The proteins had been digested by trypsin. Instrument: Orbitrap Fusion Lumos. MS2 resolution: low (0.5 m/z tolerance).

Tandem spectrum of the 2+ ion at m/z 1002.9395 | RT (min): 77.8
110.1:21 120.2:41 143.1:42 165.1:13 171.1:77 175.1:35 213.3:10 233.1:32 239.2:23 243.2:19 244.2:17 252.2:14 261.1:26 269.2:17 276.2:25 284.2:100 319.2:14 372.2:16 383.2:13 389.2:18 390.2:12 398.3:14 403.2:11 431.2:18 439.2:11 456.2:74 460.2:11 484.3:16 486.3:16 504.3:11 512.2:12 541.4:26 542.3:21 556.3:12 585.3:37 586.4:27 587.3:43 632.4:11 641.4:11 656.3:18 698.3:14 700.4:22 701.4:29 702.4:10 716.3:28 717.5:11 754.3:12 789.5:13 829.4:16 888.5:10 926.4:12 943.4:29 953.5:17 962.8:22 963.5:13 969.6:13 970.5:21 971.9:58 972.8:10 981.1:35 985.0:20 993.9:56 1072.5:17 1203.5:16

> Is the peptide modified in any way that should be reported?
No modification to report.

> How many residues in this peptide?
Number of residues: 17.

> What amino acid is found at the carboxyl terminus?
G, that is, glycine.

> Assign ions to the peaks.
- 319.2: y3
- 456.2: y4
- 587.3: y5
- 716.3: y6
- 829.4: y7
- 943.4: y8
- 1072.5: y9
- 1203.5: y10
- 171.1: b2
- 284.2: b3
- 431.2: b4
- 439.2: y4-NH3
- 698.3: y6-H2O
- 541.4: b5-H2O
- 656.3: b6-NH3
- 143.1: a2
- 403.2: a4
- 993.9: precursor-H2O 2+
- 110.1: imm. H
- 120.2: imm. F

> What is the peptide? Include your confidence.
AVLFQNEMENLEMHNEG
Conf.: 0.99

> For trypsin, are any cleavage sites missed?
No missed sites.

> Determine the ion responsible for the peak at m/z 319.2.
The ion y3 gives the peak at m/z 319.2; it corresponds to the last 3 residues (NEG), charge 1+.

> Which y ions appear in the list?
y3, y4, y5, y6, y7, y8, y9 and y10.